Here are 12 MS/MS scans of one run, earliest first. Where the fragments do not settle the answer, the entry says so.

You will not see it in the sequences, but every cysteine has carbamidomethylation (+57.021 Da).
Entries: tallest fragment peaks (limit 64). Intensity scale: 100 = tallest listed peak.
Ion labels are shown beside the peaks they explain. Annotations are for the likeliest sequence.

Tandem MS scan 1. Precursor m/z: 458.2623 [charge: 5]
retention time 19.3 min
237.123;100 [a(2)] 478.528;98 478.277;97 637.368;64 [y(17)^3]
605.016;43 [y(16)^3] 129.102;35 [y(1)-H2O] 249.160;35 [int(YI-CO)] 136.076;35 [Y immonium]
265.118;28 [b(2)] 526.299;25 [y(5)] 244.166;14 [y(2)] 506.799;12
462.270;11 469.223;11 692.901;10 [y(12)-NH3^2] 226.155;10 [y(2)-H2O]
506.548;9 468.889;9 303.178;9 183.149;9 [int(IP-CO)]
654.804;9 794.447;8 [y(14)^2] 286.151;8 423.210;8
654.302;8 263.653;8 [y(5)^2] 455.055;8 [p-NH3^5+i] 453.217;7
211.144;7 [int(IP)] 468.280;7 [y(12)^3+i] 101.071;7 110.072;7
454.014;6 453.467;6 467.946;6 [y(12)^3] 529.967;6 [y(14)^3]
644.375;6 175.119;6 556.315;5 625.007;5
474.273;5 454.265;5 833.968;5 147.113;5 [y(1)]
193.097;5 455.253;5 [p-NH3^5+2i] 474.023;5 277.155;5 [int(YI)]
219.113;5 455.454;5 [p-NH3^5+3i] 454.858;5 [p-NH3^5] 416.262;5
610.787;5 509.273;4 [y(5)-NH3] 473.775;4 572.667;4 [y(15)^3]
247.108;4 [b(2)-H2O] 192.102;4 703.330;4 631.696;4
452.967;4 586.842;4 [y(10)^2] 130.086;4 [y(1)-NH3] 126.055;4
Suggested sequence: TYIPPKGETKKKFKDPNAPK, 0.99
Theoretical neutral mass: 2286.2736 Da

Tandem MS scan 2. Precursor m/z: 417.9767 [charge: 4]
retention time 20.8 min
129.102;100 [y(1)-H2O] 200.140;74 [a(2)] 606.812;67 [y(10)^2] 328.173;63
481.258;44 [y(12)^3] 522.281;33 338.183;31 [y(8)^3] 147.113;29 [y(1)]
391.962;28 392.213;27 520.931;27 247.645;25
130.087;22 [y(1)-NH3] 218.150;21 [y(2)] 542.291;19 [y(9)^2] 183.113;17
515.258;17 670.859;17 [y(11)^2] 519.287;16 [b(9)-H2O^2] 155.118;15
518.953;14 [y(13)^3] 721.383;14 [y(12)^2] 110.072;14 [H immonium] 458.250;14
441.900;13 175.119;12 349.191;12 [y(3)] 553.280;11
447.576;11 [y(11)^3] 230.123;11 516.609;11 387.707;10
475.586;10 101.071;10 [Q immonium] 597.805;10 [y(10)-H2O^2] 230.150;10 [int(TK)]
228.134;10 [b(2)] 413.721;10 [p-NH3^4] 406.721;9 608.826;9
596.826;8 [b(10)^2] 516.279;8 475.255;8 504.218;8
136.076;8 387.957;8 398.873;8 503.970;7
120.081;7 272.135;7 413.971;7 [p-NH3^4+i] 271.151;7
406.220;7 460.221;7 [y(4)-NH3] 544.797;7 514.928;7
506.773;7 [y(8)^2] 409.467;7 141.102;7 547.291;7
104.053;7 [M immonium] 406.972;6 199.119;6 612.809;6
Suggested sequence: NLTKEAIREHQMAK, 0.99
Theoretical neutral mass: 1667.8777 Da

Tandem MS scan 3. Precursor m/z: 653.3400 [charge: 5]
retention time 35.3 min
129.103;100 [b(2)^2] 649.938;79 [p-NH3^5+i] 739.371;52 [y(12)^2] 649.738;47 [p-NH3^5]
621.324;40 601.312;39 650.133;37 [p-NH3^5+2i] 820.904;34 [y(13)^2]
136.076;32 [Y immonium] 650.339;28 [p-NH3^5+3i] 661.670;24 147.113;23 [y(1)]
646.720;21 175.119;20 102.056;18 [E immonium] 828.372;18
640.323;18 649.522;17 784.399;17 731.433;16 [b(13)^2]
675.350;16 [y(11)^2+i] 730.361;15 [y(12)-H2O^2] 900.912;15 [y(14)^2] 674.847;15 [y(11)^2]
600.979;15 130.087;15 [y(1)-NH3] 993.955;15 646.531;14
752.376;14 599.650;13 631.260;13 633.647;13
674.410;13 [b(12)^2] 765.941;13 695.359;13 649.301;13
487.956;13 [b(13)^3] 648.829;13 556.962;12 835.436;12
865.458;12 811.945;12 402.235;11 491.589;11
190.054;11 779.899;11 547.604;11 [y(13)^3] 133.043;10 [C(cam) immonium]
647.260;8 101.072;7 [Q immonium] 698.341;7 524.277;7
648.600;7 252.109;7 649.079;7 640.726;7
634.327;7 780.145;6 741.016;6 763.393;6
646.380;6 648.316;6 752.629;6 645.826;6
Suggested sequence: KKLTGIKHELQANCYEEVKDRCTLAEK picked at isotope +1, 0.70; KKLTGIKHELQAN[+0.9840]CYEEVKDRCTLAEK, 0.20

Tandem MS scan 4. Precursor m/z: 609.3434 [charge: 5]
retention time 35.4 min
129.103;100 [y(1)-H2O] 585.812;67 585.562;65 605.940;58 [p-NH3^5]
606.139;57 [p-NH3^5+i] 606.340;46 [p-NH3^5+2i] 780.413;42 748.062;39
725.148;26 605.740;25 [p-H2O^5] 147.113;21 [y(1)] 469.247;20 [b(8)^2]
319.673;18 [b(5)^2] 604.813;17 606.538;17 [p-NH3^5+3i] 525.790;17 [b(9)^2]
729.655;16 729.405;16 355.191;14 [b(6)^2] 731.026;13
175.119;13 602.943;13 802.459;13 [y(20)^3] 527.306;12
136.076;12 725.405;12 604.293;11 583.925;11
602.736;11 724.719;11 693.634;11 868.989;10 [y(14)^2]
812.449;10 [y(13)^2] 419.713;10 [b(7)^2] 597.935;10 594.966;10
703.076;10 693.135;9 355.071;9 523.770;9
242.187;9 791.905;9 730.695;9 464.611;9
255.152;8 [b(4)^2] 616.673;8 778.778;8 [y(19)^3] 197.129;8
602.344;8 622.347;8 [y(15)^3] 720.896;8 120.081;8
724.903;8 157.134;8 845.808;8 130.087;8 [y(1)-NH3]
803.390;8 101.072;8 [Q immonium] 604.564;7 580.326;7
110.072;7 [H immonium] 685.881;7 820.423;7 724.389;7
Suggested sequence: RKSHEAEVLKQLAEKREHEKEVLQK, 0.90
Theoretical neutral mass: 3041.6734 Da

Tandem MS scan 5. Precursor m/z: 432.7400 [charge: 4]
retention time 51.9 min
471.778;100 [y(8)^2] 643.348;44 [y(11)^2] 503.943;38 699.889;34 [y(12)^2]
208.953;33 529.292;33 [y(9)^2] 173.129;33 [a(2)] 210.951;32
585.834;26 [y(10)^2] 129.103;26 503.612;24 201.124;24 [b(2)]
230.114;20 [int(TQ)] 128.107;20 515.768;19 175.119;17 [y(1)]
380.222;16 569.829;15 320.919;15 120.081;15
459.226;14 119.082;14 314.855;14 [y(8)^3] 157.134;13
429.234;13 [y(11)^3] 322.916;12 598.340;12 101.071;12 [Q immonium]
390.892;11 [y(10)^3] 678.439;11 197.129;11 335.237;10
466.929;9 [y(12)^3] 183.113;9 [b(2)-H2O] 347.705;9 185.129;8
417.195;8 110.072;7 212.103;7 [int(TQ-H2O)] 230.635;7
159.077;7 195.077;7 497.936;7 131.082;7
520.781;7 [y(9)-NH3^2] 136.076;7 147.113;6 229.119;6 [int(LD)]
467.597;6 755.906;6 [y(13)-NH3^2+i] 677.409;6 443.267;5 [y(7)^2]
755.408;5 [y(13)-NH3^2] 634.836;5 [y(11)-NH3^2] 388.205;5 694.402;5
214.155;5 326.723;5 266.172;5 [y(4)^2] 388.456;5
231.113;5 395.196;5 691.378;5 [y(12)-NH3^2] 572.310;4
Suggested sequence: VTQLDLDGPKELSRR picked at isotope +1, 0.70; VTQ[+0.9840]LDLDGPKELSRR, 0.20

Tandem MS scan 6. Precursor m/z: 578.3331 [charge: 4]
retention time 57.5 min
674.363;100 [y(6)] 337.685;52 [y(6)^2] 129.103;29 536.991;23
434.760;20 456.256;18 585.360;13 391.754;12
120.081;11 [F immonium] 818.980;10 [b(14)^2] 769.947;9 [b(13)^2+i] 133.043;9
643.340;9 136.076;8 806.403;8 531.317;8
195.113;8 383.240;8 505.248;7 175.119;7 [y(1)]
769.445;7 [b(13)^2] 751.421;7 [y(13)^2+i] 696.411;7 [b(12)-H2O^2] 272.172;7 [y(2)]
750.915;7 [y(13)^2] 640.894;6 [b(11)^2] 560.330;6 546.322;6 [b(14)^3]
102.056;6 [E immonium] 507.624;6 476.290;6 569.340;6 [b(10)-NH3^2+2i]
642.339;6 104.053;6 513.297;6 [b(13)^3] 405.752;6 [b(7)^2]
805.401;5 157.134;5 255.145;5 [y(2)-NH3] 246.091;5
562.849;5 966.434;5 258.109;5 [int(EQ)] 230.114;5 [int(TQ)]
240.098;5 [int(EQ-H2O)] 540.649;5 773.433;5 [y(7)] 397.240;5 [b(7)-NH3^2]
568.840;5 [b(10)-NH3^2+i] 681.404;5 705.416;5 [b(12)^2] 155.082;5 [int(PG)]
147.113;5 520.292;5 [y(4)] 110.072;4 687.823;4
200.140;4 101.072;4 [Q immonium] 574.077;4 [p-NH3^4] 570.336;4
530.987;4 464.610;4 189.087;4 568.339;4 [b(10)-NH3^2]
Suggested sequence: ARLKNQVTQLKEQVPGFTPR, 0.90
Theoretical neutral mass: 2309.2968 Da

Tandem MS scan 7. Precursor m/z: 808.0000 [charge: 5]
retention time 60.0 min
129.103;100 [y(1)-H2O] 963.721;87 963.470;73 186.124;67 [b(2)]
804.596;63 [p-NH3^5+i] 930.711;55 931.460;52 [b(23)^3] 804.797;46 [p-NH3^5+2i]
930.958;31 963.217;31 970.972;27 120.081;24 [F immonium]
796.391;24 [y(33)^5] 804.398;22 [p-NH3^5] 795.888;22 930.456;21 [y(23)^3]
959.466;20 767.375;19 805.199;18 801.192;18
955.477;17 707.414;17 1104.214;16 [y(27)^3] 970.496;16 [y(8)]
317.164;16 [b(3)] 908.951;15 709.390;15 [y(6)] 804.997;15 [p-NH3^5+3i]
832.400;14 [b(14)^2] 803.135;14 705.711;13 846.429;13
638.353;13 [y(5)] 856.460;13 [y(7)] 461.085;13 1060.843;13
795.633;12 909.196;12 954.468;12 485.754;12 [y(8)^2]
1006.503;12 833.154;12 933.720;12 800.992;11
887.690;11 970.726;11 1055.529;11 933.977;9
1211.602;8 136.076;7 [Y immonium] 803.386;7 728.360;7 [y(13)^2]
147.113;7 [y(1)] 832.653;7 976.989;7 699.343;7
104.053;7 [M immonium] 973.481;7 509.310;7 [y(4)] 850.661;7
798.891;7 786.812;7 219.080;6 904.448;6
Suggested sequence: GKMSSYAFFVQTCREEHKKKHPDSSVNFAEFSKK picked at isotope +1, 0.90
Theoretical neutral mass: 4033.9567 Da

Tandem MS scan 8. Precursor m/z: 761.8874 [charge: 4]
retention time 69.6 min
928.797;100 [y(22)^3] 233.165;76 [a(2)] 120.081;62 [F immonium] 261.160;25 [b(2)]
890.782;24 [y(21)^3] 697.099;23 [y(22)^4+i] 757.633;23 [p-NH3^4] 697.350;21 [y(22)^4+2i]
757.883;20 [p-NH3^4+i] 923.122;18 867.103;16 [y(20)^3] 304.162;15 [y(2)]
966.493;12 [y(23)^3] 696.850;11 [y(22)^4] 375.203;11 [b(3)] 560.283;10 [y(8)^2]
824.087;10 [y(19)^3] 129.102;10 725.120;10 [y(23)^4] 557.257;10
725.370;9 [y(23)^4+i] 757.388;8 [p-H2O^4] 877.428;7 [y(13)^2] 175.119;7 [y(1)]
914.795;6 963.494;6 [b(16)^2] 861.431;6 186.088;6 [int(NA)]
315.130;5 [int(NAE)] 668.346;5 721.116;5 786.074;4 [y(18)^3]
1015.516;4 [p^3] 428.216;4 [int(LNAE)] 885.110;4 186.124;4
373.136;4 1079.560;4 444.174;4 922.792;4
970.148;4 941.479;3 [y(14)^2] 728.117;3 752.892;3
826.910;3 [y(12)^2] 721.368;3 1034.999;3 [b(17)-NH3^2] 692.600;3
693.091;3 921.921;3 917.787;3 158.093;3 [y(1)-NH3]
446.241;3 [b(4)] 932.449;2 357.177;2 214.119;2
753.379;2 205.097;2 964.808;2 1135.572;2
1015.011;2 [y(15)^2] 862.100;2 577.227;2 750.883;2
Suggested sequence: FLNAENAQKFKTKFEECRKEIEER, 0.99
Theoretical neutral mass: 3043.5186 Da

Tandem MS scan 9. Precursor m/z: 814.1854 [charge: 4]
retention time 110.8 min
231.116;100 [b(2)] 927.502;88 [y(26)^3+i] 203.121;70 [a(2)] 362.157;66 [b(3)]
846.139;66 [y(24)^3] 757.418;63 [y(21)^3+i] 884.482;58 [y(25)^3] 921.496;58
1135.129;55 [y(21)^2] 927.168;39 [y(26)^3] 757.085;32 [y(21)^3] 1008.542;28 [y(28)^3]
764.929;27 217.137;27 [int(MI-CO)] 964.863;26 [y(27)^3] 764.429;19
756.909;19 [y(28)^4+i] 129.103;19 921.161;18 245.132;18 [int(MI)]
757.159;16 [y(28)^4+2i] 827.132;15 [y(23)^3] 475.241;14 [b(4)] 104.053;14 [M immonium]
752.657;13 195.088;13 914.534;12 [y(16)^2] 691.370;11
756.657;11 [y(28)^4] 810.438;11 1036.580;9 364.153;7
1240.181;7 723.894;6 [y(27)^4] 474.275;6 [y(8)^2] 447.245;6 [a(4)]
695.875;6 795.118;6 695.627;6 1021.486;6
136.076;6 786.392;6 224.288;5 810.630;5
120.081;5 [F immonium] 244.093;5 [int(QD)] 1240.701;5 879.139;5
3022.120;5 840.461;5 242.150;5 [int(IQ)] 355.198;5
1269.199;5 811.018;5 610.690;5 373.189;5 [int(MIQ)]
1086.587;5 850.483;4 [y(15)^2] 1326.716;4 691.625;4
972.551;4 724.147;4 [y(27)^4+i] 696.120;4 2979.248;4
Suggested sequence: MVMIQDGPLPTGADKPLRITGDAFKVQQAR, 0.90
Theoretical neutral mass: 3252.7111 Da

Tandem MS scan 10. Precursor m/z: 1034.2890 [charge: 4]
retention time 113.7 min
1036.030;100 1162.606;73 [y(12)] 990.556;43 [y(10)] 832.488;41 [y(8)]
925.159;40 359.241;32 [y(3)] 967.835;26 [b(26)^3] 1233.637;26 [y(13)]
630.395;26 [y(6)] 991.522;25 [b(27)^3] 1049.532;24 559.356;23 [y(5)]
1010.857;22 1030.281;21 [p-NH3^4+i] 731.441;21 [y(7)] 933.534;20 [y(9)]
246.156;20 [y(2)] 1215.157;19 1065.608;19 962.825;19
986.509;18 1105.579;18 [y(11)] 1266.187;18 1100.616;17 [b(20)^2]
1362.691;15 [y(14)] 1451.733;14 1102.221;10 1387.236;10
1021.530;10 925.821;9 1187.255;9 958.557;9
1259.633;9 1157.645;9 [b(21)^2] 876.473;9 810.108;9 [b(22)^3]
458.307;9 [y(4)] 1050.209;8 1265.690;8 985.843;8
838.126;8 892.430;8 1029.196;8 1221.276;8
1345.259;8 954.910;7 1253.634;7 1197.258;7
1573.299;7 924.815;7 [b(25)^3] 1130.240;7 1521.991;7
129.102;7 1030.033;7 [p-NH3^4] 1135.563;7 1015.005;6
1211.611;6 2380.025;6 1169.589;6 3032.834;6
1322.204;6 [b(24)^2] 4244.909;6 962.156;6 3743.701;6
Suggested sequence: SIDLKDKYKNIGAKLVQDVANNTNEEAGDGTTTATVLAR, 0.90
Theoretical neutral mass: 4133.1240 Da

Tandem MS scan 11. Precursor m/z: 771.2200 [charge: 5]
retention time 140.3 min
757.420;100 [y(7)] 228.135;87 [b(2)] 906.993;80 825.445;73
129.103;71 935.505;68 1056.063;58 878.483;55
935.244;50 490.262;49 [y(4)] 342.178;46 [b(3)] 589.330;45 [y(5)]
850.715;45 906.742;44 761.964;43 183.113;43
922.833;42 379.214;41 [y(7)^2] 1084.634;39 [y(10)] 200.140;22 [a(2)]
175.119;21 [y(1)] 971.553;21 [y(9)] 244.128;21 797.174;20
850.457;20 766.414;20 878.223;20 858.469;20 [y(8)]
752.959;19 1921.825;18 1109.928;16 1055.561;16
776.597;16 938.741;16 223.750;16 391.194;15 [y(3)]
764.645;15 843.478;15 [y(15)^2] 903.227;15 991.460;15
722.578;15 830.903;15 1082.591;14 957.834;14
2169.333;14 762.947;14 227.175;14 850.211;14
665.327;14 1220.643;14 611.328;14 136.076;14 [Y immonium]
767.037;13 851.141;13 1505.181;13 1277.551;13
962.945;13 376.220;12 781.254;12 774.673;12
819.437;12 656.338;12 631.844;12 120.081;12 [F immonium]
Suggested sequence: LNNLVLFDKATYDKLCKEVPNYKLITPAVVSER picked at isotope +1, 0.65; LNNLVLFDKATYDKLCKEVPN[+0.9840]YKLITPAVVSER, 0.20; none of these, 0.15

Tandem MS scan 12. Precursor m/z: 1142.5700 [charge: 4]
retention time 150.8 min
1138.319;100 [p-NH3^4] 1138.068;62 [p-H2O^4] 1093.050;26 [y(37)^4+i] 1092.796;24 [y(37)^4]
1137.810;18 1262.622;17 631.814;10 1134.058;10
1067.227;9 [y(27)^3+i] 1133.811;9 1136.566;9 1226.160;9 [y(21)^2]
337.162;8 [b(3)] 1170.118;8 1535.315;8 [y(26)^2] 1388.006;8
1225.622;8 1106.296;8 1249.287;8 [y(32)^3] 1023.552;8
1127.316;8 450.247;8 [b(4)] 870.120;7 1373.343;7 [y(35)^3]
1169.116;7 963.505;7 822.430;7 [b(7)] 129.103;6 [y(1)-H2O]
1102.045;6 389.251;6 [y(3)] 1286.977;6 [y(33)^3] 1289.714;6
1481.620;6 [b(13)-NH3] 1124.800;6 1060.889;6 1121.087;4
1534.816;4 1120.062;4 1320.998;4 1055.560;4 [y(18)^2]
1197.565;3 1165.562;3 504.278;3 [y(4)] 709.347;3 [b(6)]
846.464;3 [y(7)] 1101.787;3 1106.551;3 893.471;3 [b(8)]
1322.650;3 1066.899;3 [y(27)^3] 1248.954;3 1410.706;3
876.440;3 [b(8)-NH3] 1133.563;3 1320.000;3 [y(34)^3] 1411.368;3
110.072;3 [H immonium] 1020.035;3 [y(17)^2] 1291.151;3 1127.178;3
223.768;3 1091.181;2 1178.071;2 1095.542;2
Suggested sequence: QAHLCVLASNCDEPMYVKLVEALCAEHQIN[+0.9840]LIKVDDNKK, 0.40; QAHLCVLASNCDEPMYVKLVEALCAEHQ[+0.9840]INLIKVDDNKK, 0.35; QAHLCVLASNCDEPMYVKLVEALCAEHQINLIKVDDNKK picked at isotope +1, 0.05; QAHLCVLASN[+0.9840]CDEPMYVKLVEALCAEHQINLIKVDDNKK, 0.05

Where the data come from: Species of origin: Homo sapiens. The sample: strain: K562; material: cytoplasmic fraction; extract: total protein; method: nanoLC-MS/MS Q Exactive Plus, data-dependent; fraction: unfractionated. The enzyme used for digestion was trypsin. Fragmentation type: HCD.